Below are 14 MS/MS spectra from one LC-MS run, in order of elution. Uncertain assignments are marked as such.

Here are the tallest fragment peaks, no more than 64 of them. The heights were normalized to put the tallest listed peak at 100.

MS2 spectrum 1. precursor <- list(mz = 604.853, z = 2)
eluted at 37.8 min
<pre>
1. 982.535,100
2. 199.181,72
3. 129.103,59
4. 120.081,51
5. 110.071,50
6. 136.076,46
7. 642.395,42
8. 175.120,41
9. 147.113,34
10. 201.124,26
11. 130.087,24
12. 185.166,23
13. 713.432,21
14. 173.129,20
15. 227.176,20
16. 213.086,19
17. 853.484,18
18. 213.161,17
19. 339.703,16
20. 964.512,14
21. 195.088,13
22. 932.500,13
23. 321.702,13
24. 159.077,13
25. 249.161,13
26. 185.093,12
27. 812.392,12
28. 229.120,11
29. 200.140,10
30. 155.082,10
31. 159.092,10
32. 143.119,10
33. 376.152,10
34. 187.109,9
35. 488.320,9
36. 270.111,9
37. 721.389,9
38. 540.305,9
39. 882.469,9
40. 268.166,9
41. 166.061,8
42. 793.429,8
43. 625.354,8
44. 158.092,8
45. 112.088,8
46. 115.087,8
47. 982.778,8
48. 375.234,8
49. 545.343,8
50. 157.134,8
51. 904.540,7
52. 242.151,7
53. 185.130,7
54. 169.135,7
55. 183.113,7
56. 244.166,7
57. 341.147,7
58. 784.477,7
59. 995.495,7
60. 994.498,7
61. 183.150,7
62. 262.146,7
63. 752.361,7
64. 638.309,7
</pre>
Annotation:
- y(1) +R, 175.120
- y(3) +IS, 375.234
- y(4) +I, 488.320
- y(5) +G, 545.343
- y(6) +P, 642.395
- y(6)^2+, 321.702
- y(7) +A, 713.432
- y(8) +A, 784.477
- y(9) +S[Dehydrated], 853.484
- y(10) +E, 982.535
- b(2) +LI, 227.176
- b(8), 721.389
- y(1)-NH3, 158.092
- a(2), 199.181
- internal-PGI, 268.166
- internal-ES[Dehydrated]A, 270.111
- internal-ES[Dehydrated]AA, 341.147
- R-NH3 immonium, 112.088
Putative peptide: LIES[Dehydrated]AAPGIISR (0.90)
Modifications: dehydration on S4
Bond coverage: 9 of 11
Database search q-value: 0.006
Neutral mass: 1207.691 Da

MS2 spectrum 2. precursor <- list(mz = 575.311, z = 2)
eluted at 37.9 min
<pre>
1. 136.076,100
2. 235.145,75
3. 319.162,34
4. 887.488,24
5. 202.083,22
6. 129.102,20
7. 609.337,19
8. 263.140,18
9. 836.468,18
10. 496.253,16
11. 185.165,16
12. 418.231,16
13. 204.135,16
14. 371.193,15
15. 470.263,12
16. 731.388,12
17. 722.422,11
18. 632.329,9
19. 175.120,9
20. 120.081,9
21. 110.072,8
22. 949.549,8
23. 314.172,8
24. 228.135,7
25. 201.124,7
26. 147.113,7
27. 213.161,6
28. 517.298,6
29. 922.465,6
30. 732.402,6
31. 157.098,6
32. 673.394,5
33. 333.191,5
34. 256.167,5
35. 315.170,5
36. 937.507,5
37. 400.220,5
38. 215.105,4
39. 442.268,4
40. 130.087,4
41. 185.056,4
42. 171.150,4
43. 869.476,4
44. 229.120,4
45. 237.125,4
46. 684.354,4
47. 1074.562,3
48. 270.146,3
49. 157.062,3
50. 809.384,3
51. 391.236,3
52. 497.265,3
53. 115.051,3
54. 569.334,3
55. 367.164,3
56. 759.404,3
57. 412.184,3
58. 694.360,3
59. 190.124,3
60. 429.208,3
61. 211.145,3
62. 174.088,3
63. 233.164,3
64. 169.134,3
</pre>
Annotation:
- y(1) +K, 147.113
- y(2) +G, 204.135
- y(3) +N[Deamidated], 319.162
- y(4) +V, 418.231
- y(5) +V, 517.298
- y(6) +D, 632.329
- y(7) +V, 731.388
- y(9) +GV, 887.488
- b(2) +YV, 263.140
- b(7), 732.402
- y(1)-H2O, 129.102
- y(1)-NH3, 130.087
- y(4)-H2O, 400.220
- y(9)-H2O, 869.476
- a(2), 235.145
- internal-VG, 157.098
- internal-VD, 215.105
- internal-VGV, 256.167
- internal-VVD, 314.172
- internal-GVVD, 371.193
- Y immonium, 136.076
Putative peptide: YVGVVDVVN[Deamidated]GK (0.99)
Modifications: deamidation on N9
Bond coverage: 8 of 10
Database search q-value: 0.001
Neutral mass: 1148.607 Da

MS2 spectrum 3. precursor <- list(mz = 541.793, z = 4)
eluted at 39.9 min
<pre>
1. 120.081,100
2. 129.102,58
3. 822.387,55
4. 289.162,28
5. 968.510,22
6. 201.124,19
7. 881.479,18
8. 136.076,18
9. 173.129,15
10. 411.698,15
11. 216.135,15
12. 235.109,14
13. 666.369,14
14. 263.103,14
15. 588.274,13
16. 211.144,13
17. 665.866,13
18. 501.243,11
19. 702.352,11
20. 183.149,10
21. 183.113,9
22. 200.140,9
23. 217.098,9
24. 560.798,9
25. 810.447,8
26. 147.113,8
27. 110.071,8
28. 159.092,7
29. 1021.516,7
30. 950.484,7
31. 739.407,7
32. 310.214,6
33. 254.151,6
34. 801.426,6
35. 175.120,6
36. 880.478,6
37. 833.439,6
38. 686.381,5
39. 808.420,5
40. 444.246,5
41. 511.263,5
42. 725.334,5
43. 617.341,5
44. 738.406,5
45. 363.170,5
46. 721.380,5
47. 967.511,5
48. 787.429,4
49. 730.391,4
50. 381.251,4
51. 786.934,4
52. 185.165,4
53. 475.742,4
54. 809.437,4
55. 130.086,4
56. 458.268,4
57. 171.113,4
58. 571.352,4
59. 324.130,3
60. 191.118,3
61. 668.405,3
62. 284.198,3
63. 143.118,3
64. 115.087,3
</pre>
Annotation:
- y(1) +R, 175.120
- y(2) +N, 289.162
- y(4) +PD, 501.243
- y(5) +S, 588.274
- y(6) +H, 725.334
- y(6)^2+, 363.170
- y(7) +P, 822.387
- y(7)^2+, 411.698
- y(8) +K, 950.484
- y(8)^2+, 475.742
- y(9) +A, 1021.516
- y(9)^2+, 511.263
- y(10)^2+ +V, 560.798
- y(11)^2+ +L, 617.341
- y(12)^2+ +P, 665.866
- y(12)^3+, 444.246
- y(13)^2+ +E, 730.391
- y(14)^2+ +L, 786.934
- b(2) +FD, 263.103
- b(7), 833.439
- y(13)-H2O^2+, 721.380
- b(6)-H2O, 686.381
- a(2), 235.109
- internal-VA-CO, 143.118
- internal-VA, 171.113
- internal-IS-CO, 173.129
- internal-IS-H2O, 183.113
- internal-PL-CO, 183.149
- internal-AK, 200.140
- internal-IS, 201.124
- internal-PL, 211.144
- internal-SK, 216.135
- internal-LVA, 284.198
- internal-PLV, 310.214
- internal-PLVA, 381.251
- H immonium, 110.071
- F immonium, 120.081
- y(12)^2+ isotope, 666.369
- y(14)^2+ isotope, 787.429
Putative peptide: FDISKLEPLVAKPHSPDNR via the M+1 peak (0.99)
Modifications: none
Bond coverage: 14 of 18
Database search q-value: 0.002
Neutral mass: 2163.143 Da (M+1 peak)

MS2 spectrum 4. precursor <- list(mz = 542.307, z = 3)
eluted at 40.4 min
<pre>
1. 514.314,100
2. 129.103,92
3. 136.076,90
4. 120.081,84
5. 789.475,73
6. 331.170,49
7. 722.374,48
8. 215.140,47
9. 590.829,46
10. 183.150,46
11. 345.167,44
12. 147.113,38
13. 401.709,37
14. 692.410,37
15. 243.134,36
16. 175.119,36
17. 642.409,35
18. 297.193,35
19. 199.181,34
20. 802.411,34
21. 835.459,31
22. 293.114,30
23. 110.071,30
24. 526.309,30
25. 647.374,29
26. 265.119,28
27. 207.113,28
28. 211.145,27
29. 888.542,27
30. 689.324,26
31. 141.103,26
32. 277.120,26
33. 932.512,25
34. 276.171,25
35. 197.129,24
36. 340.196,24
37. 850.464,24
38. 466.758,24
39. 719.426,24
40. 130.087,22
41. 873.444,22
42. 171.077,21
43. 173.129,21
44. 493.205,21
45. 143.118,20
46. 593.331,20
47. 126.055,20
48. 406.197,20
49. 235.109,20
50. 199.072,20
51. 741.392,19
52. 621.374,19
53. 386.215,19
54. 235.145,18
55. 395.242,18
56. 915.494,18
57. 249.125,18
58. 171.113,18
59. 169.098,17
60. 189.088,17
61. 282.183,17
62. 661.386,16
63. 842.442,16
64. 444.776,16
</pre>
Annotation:
- y(1) +K, 147.113
- y(4) +PNR, 514.314
- y(5) +K, 642.409
- y(6) +F, 789.475
- y(6)^2+, 395.242
- y(7) +V, 888.542
- y(7)^2+, 444.776
- y(8)^2+ +Y, 526.309
- y(9)^2+ +E, 590.829
- y(10)^2+ +I, 647.374
- y(1)-H2O, 129.103
- y(1)-NH3, 130.087
- b(2)-H2O, 199.072
- a(2), 189.088
- internal-IEY, 406.197
- F immonium, 120.081
- Y immonium, 136.076
Putative peptide: ESLIEYVFKPNRK via the M+2 peak (0.90)
Modifications: none
Bond coverage: 8 of 12
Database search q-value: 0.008
Neutral mass: 1623.899 Da (M+2 peak)

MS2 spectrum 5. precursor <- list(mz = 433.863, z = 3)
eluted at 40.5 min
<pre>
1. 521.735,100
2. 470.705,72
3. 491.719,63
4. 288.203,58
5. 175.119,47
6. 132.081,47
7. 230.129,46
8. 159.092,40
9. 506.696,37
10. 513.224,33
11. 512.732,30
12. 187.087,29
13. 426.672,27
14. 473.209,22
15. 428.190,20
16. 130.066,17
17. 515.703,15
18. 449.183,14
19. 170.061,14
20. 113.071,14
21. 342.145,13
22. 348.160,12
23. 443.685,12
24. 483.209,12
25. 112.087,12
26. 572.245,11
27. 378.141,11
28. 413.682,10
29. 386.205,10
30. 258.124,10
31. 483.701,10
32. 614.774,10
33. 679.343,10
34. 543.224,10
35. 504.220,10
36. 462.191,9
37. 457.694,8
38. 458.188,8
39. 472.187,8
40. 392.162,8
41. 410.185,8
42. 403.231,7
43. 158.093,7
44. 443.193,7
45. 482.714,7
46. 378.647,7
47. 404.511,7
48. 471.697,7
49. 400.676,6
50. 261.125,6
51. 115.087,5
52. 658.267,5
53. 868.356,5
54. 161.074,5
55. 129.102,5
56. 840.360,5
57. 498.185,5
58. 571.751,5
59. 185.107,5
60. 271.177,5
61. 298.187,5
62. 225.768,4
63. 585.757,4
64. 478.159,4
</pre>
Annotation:
- y(1) +R, 175.119
- y(2) +L, 288.203
- y(5)^2+ +QND[Cation:Ca], 342.145
- y(7)^2+ +YV, 473.209
- y(8)^2+ +P, 521.735
- y(8)^3+, 348.160
- y(9)^2+ +W, 614.774
- y(9)^3+, 410.185
- b(2) +AW, 258.124
- y(1)-NH3, 158.093
- y(2)-NH3, 271.177
- y(8)-H2O^2+, 512.732
- y(8)-NH3^2+, 513.224
- a(2), 230.129
- prec-NH3^3+, 428.190
- internal-PY, 261.125
- R-NH3 immonium, 112.087
- W immonium, 159.092
Putative peptide: AWPYVQNDLR and a calcium ion in place of two protons (+37.947 Da), position not fixed by the fragments (0.90)
Neutral mass: 1298.567 Da

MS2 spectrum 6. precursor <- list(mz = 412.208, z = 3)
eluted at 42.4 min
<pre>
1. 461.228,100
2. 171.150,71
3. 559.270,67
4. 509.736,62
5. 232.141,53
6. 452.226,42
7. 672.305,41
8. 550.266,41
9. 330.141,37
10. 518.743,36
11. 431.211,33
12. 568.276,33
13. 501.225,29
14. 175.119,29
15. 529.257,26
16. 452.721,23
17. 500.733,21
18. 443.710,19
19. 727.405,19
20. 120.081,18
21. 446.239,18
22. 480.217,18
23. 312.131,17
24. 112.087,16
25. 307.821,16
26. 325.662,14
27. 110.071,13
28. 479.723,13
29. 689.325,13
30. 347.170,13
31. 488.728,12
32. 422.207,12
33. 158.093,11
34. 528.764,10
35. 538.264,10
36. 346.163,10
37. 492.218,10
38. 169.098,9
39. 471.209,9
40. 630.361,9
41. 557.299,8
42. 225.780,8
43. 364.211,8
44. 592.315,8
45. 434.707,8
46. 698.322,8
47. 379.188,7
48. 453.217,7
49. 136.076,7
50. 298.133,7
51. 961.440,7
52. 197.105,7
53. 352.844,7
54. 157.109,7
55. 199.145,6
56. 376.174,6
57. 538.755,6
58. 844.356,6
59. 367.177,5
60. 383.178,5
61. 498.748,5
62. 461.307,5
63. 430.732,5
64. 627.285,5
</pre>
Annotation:
- y(1) +R, 175.119
- y(2) +G, 232.141
- y(5)^2+ +PID[Cation:Ca], 298.133
- y(7)^2+ +GV, 376.174
- y(9)^2+ +GL, 461.228
- y(9)^3+, 307.821
- y(10)^2+ +D, 518.743
- y(10)^3+, 346.163
- y(11)^2+ +V, 568.276
- y(11)^3+, 379.188
- b(2) +VV, 199.145
- y(1)-H2O, 157.109
- y(1)-NH3, 158.093
- y(9)-H2O^2+, 452.226
- y(10)-H2O^2+, 509.736
- y(11)-H2O^2+, 559.270
- a(2), 171.150
- R-NH3 immonium, 112.087
Putative peptide: VVDGLGVPIDGR, carrying a calcium ion in place of two protons (+37.947 Da) at an undetermined site (0.90)
Neutral mass: 1233.602 Da

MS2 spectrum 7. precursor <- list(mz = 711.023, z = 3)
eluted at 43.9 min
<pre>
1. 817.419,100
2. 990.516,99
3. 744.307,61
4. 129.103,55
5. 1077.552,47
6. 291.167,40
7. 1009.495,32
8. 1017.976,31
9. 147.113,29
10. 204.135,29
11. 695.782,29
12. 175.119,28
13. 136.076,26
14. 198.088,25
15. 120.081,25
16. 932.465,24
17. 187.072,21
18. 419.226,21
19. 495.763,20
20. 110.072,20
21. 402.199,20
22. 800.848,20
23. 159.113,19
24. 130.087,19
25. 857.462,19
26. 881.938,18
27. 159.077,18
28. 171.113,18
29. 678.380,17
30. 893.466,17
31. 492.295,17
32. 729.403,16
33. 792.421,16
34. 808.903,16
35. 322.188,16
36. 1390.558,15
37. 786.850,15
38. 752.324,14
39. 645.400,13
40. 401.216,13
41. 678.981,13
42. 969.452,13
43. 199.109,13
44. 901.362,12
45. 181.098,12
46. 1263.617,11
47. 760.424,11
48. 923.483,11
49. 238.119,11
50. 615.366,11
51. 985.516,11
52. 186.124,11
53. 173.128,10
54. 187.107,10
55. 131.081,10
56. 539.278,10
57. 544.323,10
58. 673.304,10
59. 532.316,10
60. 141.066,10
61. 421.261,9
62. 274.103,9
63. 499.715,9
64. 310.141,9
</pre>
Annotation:
- y(1) +R, 175.119
- y(5), 544.323
- y(6) +A, 615.366
- y(7) +N, 729.403
- y(8) +Q, 857.462
- y(9) +Q, 985.516
- y(15)^2+, 817.419
- y(16)^2+ +E, 881.938
- y(17)^2+ +T, 932.465
- y(19)^2+ +GP, 1009.495
- b(2) +IG, 171.113
- y(15)-NH3^2+, 808.903
Putative peptide: IGPTEPSELSIQQNAQGLAR plus a sodium ion in place of a proton (+21.982 Da), site not determined (0.90)
Neutral mass: 2130.047 Da

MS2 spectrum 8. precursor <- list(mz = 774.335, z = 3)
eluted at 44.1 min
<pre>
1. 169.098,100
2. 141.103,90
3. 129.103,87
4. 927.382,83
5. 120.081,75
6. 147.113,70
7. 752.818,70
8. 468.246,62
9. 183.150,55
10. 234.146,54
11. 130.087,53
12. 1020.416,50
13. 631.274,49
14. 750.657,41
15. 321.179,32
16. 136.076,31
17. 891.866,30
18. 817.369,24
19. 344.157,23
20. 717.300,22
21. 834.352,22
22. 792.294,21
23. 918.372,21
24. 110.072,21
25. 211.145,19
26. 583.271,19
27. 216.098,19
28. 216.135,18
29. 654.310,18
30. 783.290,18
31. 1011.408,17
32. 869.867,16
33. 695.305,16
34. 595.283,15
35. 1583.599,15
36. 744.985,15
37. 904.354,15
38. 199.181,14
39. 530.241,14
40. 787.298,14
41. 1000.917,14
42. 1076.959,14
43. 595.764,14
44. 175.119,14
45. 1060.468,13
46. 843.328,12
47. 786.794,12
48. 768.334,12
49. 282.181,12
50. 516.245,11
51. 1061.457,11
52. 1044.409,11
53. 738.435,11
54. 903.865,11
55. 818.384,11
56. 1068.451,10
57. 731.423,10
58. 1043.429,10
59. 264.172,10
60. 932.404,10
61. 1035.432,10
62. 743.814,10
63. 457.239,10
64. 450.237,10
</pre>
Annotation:
- y(1) +K, 147.113
- y(2) +S, 234.146
- y(3) +S, 321.179
- y(4) +F, 468.246
- y(5) +D, 583.271
- y(6) +A, 654.310
- y(7) +Y, 817.369
- y(8) +D, 932.404
- y(9) +Q, 1060.468
- y(14), 1583.599
- y(14)^2+, 792.294
- y(18)^2+, 1020.416
- y(19)^2+ +I, 1076.959
- y(20)^3+ +P, 750.657
- b(2) +AP, 169.098
- b(3) +I, 282.181
- y(1)-H2O, 129.103
- y(1)-NH3, 130.087
- y(2)-H2O, 216.135
- y(4)-H2O, 450.237
- y(9)-NH3, 1043.429
- y(14)-H2O^2+, 783.290
- y(16)-H2O^2+, 903.865
- y(16)-NH3^2+, 904.354
- y(18)-H2O^2+, 1011.408
- y(19)-NH3^2+, 1068.451
- b(3)-H2O, 264.172
- a(2), 141.103
- prec-H2O^3+, 768.334
- internal-PI-CO, 183.150
- internal-PI, 211.145
- internal-SQ, 216.098
- internal-SQQ, 344.157
- internal-ISQQ, 457.239
- F immonium, 120.081
- Y immonium, 136.076
Putative peptide: APISQQLPGESDQDYADFSSK with a calcium ion in place of two protons (+37.947 Da); the site is not settled (0.90)
Neutral mass: 2319.983 Da

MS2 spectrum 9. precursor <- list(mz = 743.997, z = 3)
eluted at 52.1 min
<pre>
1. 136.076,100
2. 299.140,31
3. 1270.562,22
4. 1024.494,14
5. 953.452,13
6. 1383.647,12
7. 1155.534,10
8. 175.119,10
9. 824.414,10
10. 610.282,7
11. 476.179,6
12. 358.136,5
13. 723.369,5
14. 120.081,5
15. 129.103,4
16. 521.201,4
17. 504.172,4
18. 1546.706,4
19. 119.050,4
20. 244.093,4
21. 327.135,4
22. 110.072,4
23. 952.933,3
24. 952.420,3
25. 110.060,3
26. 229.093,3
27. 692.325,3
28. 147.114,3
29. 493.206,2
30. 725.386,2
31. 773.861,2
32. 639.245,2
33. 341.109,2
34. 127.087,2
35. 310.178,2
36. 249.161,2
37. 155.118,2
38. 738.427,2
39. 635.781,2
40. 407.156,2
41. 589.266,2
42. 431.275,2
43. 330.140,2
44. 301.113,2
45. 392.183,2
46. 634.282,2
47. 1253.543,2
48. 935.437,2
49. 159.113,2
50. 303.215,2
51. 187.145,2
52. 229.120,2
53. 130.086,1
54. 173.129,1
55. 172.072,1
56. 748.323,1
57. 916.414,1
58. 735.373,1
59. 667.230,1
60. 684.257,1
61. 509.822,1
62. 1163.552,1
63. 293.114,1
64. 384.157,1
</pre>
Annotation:
- y(1) +R, 175.119
- y(9), 1155.534
- y(10) +D, 1270.562
- y(10)^2+, 635.781
- y(11) +I, 1383.647
- y(11)^2+, 692.325
- y(12) +Y, 1546.706
- y(12)^2+, 773.861
- y(16)^2+, 952.420
- b(2) +YY, 327.135
- b(3) +G, 384.157
- b(6) +GNE, 684.257
- y(10)-NH3, 1253.543
- b(6)-NH3, 667.230
- a(2), 299.140
- internal-GNE, 301.113
- Y immonium, 136.076
Putative peptide: YYGGNEYIDEIENLTRSR with a potassium ion in place of a proton (+37.956 Da); the site is not settled (0.40); else anything else (0.60)
Neutral mass: 2228.969 Da

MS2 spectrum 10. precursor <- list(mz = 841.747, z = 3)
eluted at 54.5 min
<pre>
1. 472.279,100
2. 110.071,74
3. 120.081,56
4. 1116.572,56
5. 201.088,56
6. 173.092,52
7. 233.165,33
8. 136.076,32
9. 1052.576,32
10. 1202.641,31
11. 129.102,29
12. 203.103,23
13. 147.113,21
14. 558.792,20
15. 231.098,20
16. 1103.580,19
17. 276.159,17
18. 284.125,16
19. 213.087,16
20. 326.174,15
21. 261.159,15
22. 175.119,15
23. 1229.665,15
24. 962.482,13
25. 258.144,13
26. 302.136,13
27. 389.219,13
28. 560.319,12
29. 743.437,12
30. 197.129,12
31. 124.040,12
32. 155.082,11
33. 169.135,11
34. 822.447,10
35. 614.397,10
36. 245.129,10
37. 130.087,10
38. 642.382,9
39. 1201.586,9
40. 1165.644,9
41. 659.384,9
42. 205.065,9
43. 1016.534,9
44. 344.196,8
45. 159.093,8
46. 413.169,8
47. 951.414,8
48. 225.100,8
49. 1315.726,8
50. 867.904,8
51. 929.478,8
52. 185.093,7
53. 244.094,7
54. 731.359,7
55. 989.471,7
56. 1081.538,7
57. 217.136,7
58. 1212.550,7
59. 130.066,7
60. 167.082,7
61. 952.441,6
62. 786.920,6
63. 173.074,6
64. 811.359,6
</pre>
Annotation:
- y(1) +K, 147.113
- y(5), 614.397
- y(6) +E, 743.437
- y(9) +PEM[Oxidation], 1116.572
- y(9)^2+, 558.792
- y(10) +I, 1229.665
- y(13)^2+ +PFV, 786.920
- b(2) +FL, 261.159
- b(3) +Q, 389.219
- y(1)-H2O, 129.102
- y(1)-NH3, 130.087
- y(9)-CH4SO, 1052.576
- a(2), 233.165
- internal-PFV, 344.196
- F immonium, 120.081
Putative peptide: FLQMSDDNPFVIPEM[Oxidation]EPTLRK (0.40); else anything else (0.60)
Neutral mass: 2522.219 Da

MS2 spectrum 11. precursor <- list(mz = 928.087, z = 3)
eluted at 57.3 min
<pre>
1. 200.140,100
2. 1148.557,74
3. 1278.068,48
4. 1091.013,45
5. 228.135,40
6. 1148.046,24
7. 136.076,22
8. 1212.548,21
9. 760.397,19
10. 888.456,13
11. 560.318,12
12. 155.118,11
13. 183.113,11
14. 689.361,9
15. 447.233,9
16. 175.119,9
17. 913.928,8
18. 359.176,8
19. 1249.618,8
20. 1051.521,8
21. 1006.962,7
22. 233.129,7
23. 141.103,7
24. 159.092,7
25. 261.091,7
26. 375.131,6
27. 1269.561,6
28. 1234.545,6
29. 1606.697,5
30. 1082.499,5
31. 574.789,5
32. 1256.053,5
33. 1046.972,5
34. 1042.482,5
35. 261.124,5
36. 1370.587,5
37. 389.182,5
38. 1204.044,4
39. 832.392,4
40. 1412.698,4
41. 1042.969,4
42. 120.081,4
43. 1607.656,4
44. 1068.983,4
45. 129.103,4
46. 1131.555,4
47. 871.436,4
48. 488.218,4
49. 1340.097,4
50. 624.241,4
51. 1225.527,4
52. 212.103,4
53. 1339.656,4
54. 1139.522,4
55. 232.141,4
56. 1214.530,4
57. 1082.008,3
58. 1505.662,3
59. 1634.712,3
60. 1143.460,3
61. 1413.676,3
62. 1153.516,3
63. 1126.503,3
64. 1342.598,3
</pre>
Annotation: none made
Putative peptide: unknown
Neutral mass: 2781.239 Da

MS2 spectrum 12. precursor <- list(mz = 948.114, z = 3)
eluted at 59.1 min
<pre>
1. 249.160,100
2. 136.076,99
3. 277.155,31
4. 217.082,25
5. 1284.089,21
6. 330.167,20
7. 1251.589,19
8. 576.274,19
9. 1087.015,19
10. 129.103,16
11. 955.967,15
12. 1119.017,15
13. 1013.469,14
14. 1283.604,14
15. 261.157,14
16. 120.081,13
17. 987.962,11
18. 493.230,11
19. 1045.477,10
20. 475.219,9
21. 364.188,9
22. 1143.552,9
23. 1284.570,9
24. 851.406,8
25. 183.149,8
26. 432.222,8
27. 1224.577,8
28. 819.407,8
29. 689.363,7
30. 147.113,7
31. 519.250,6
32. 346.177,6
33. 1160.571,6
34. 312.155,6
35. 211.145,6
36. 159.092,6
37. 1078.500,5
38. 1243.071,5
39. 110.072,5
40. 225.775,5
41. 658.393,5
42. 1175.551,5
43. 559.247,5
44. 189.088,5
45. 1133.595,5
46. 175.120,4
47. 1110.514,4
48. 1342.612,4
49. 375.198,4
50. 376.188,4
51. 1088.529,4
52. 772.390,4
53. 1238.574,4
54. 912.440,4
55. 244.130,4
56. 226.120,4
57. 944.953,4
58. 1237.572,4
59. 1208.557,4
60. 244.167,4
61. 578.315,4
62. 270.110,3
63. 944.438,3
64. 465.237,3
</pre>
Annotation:
- y(1) +K, 147.113
- y(2) +N, 261.157
- y(3) +N, 375.198
- y(4) +G, 432.222
- y(5) +S, 519.250
- y(6) +G, 576.274
- y(7) +I, 689.363
- y(11), 1224.577
- y(16)^2+, 944.438
- y(17)^2+ +S, 987.962
- y(18)^2+ +D, 1045.477
- y(19)^2+ +F, 1119.017
- y(20)^2+ +I, 1175.551
- y(22)^2+ +SE, 1283.604
- b(2) +YI, 277.155
- b(3) +S, 364.188
- b(4) +E, 493.230
- y(1)-H2O, 129.103
- y(2)-NH3, 244.130
- y(6)-NH3, 559.247
- y(11)-CH4SO, 1160.571
- y(16)-CH4SO^2+, 912.440
- y(17)-CH4SO^2+, 955.967
- y(18)-CH4SO^2+, 1013.469
- y(19)-CH4SO^2+, 1087.015
- y(19)-NH3^2+, 1110.514
- y(20)-CH4SO^2+, 1143.552
- y(22)-CH4SO^2+, 1251.589
- b(3)-H2O, 346.177
- b(4)-H2O, 475.219
- a(2), 249.160
- a(4), 465.237
- internal-SE-CO, 189.088
- internal-SE, 217.082
- internal-PQ, 226.120
- internal-ISE-H2O, 312.155
- internal-ISE, 330.167
- internal-IFD, 376.188
- F immonium, 120.081
- Y immonium, 136.076
- W immonium, 159.092
Putative peptide: YISEIFDSW[Oxidation]ASFRPQYM[Oxidation]IGSGNNK (0.50); else YISEIFDSWASFRP[Oxidation]QYM[Oxidation]IGSGNNK (0.15); else anything else (0.35)
The peaks do not settle the modification site.
Neutral mass: 2841.320 Da

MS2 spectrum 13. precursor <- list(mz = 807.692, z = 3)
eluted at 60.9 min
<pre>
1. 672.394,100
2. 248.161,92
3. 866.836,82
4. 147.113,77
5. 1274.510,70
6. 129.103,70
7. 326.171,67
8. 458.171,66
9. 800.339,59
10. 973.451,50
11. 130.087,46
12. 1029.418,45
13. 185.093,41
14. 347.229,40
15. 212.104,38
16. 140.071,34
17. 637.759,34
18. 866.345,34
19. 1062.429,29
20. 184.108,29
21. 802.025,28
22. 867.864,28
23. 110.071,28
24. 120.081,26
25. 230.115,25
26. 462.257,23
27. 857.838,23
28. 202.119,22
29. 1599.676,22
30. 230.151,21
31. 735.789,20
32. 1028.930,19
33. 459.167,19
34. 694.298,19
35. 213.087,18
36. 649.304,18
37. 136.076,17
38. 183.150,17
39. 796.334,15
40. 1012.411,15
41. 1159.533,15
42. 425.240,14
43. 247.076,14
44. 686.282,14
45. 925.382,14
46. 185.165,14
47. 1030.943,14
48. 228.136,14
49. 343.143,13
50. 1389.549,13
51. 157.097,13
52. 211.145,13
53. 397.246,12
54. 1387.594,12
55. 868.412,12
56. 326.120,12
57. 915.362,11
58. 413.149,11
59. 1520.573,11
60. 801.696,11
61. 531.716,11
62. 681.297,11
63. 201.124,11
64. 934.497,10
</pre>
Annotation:
- y(1) +K, 147.113
- y(2) +T, 248.161
- y(3) +V, 347.229
- y(4) +D, 462.257
- y(6) +PL, 672.394
- y(8) +FD, 934.497
- y(16)^2+, 973.451
- b(2) +QT, 230.115
- y(1)-H2O, 129.103
- y(1)-NH3, 130.087
- y(2)-H2O, 230.151
- b(2)-H2O, 212.104
- b(2)-NH3, 213.087
- b(3)-H2O, 343.143
- b(4)-H2O, 458.171
- b(12)-NH3^2+, 735.789
- b(14)-H2O^2+, 866.345
- b(14)-NH3^2+, 866.836
- b(15)-NH3^2+, 915.362
- b(17)-H2O^2+, 1028.930
- b(17)-NH3^2+, 1029.418
- a(2), 202.119
- prec-H2O^3+, 801.696
- prec-NH3^3+, 802.025
- internal-PL-CO, 183.150
- internal-VT, 201.124
- internal-PL, 211.145
- internal-MD, 247.076
- internal-DPL, 326.171
- internal-PLDV, 425.240
- H immonium, 110.071
- F immonium, 120.081
Putative peptide: QTMDPDHEDRFDFDPLDVTK (0.90)
Modifications: none
Bond coverage: 8 of 19
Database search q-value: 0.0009
Neutral mass: 2420.054 Da

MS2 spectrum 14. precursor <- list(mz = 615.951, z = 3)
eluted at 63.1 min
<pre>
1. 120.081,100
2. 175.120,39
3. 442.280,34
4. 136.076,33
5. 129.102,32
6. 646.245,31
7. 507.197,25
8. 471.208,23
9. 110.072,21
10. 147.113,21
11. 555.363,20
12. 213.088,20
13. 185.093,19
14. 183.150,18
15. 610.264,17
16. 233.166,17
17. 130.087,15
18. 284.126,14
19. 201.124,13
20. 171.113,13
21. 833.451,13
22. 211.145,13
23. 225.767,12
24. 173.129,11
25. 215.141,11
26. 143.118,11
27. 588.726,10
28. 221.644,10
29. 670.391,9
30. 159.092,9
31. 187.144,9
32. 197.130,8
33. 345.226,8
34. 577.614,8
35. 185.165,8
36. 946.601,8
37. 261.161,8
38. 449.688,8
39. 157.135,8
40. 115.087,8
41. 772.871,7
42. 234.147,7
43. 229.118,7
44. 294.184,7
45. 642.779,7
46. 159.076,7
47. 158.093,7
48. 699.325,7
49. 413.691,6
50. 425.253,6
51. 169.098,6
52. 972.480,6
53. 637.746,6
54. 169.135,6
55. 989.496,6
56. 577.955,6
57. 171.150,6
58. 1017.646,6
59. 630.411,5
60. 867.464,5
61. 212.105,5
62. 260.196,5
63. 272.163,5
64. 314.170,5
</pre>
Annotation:
- y(1) +R, 175.120
- y(3) +LG, 345.226
- y(4) +P, 442.280
- y(4)^2+, 221.644
- y(5) +L, 555.363
- y(6) +D, 670.391
- y(7) +Y, 833.451
- y(12)^2+, 642.779
- y(13)^2+ +L, 699.325
- y(14)^2+ +F, 772.871
- y(16)^3+ +SV, 577.614
- y(1)-NH3, 158.093
- y(4)-NH3, 425.253
- b(3)-H2O, 284.126
- internal-GGP, 212.105
- F immonium, 120.081
- Y immonium, 136.076
Putative peptide: DSVFLSGGPDYDLPLGR with a potassium ion in place of a proton (+37.956 Da) (unlocalised) (0.90)
Neutral mass: 1844.831 Da

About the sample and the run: Proteolysis: trypsin. Tandem mass spectra were obtained by HCD.